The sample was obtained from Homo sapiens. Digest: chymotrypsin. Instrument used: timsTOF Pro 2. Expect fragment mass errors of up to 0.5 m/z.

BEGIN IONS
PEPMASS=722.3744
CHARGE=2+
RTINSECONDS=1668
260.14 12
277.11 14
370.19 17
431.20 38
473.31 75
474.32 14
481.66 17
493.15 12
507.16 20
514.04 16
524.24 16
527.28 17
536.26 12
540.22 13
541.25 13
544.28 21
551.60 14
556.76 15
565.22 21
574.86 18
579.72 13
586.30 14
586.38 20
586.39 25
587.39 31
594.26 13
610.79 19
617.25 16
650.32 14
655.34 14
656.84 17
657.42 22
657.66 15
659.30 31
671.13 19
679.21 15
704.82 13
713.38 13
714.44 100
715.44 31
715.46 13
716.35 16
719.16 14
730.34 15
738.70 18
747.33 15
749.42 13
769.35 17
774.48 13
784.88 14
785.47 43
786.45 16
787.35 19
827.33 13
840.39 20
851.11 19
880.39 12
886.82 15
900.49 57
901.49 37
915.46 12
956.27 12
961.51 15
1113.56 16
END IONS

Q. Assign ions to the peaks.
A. 714.44 is y7; 473.31 is y4; 900.49 is y9; 785.47 is y8; 431.20 is b4; 901.49 is y9 isotope; 715.44 is y7 isotope; 659.30 is b6; 586.39 is y5; 657.42 is y6; 544.28 is b5; 840.39 is b9-H2O; 787.35 is b8; 769.35 is b8-H2O; 786.45 is y8 isotope; 730.34 is b7; 474.32 is y4 isotope; 713.38 is prec-H2O++

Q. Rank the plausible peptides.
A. SVEDIDAGAIGQRL (prob. 0.99)

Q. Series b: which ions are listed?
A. b4, b5, b6, b7 and b8.

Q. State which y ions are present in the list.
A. y4, y5, y6, y7, y8 and y9.

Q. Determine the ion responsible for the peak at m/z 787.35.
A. Peak m/z 787.35 -> b8: the first 8 residues (SVEDIDAG), charge 1+.

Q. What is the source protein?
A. Drebrin (DBN1, Q16643), residues 120 to 133.